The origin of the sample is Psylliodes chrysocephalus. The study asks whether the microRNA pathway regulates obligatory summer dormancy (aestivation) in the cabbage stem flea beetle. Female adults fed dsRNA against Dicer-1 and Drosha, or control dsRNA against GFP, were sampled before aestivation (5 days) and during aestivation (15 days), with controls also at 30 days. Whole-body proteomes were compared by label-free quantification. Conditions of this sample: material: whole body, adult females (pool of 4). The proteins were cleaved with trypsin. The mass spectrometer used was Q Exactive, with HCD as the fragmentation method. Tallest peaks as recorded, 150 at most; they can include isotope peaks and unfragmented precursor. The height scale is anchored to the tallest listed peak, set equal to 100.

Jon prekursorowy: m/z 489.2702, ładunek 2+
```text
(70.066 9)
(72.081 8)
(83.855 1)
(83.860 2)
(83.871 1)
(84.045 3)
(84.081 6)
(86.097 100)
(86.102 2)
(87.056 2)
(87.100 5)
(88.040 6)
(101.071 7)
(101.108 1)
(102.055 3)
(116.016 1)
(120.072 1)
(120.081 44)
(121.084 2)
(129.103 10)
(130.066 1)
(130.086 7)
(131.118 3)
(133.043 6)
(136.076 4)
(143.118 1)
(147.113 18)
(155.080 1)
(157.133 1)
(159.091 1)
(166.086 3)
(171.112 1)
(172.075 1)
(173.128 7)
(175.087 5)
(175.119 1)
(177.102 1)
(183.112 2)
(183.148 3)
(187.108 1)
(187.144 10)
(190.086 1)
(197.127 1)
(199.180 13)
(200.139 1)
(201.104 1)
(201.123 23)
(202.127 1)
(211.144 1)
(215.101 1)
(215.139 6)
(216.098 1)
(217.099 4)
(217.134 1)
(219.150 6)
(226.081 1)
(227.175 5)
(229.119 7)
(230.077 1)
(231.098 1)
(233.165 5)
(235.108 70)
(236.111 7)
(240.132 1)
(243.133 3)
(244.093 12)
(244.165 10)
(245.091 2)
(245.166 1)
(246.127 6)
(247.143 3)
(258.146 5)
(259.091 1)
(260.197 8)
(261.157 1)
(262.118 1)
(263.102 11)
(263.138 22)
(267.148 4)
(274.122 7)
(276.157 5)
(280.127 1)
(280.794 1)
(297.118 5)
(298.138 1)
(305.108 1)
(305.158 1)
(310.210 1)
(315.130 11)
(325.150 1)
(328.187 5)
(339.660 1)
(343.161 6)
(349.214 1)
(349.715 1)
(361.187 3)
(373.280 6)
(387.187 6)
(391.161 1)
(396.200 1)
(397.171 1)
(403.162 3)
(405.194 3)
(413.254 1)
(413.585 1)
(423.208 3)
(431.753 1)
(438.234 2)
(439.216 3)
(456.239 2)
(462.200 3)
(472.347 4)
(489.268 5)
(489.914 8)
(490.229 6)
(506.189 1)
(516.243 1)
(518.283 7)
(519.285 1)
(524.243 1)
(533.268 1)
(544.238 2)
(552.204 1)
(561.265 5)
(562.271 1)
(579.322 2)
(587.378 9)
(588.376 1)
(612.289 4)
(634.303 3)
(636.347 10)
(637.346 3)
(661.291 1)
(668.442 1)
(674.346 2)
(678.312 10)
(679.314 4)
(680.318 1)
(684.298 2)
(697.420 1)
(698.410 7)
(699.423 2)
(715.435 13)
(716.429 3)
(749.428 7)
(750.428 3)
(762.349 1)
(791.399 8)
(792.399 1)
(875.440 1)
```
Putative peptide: DFQDVLLK
Estimated confidence: secure
Elemental formula: C45H72N10O14
Precursor mass error: +3.0 ppm
Cleavages seen: 7 of 7
Observed mass: 976.526 Da
Order not shown by the fragments: none
Assignments:
72.081 imm. V
84.045 imm. Q-NH3
84.081 imm. K-NH3
86.097 imm. L/I
87.100 imm. L/I isotope
88.040 a1
101.071 imm. Q
101.108 imm. K
120.081 imm. F
121.084 imm. F isotope
129.103 y1-H2O
130.086 y1-NH3
147.113 y1
187.108 int. DV-CO
199.180 int. LL-CO
215.101 int. DV
216.098 int. QD-CO
227.175 int. LL
235.108 a2
236.111 a2 isotope
244.093 int. QD
245.091 b2-H2O
260.197 y2
263.102 b2
328.187 int. DVL
343.161 int. QDV
349.214 y6-H2O^2+
373.280 y3
391.161 b3
431.753 y7^2+
472.347 y4
489.268 parent^2+
506.189 b4
587.378 y5
697.420 y6-H2O
698.410 y6-NH3
715.435 y6
Probable second peptide in the scan: FVNEAILC[Carbamidomethyl]LEEK, 3+, precursor 488.92. Ions: b2 247.143, y2 276.157, b3 361.187, y3 405.194, b4 490.229, y4 518.283, b5 561.265, b6 674.346, y5 678.312, y6 791.399